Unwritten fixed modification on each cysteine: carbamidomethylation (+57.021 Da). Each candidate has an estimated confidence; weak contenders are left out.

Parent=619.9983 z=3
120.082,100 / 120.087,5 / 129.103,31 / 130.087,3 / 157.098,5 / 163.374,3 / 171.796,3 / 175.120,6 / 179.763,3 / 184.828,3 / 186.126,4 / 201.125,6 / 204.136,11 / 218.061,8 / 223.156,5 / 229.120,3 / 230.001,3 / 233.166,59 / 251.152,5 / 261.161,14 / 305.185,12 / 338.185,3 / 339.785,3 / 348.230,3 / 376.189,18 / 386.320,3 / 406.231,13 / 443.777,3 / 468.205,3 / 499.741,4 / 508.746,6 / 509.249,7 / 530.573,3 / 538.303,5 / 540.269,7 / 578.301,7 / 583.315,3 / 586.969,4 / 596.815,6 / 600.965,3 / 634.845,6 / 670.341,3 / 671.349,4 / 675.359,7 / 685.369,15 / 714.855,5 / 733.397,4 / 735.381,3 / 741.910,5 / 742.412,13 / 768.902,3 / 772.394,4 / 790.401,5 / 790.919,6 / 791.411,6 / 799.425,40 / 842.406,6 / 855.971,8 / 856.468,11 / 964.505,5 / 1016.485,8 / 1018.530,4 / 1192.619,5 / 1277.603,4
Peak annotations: 120.082 [imm F]; 129.103 [y1-H2O]; 130.087 [y1-NH3]; 186.126 [y2-H2O]; 201.125 [int(LD-CO)]; 204.136 [y2]; 223.156 [int(LH-CO)]; 229.120 [int(LD)]; 233.166 [a2]; 251.152 [int(LH)]; 261.161 [b2]; 305.185 [y3]; 376.189 [b3]; 406.231 [y4]; 578.301 [y10++]; 634.845 [y11++]; 670.341 [b11++]; 685.369 [y12++]; 733.397 [y13-NH3++]; 741.910 [y13++]; 768.902 [b13-NH3++]; 790.919 [y14-NH3++]; 799.425 [y14++]; 855.971 [y15++]; 856.468 [y15++ isotope]; 1018.530 [y9]
Call: FLDITLHRDNNITTGK (99%)
Modifications: none
Molecular formula: C81H132N24O26
Monoisotopic mass: 1856.9745 Da
Precursor mass error: -0.7 ppm
Cleavages seen: 11 of 15
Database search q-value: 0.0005
Protein match: CTP synthase (LOC113507725, A0A7E5X1B5)
Taxon: Trichoplusia ni
Precursor neutral mass: 1856.973 Da

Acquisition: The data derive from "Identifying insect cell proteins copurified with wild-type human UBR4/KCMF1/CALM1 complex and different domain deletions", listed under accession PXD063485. In terms of species, the sample is from Trichoplusia ni. Conditions of this sample: strain: High Five cells; material: purified recombinant human UBR4/KCMF1/CALM1 complex with copurified insect proteins; extract: HisTrap affinity and size-exclusion purification. Digested with trypsin. Instrument used: Orbitrap Exploris 480. Fragmentation used: HCD.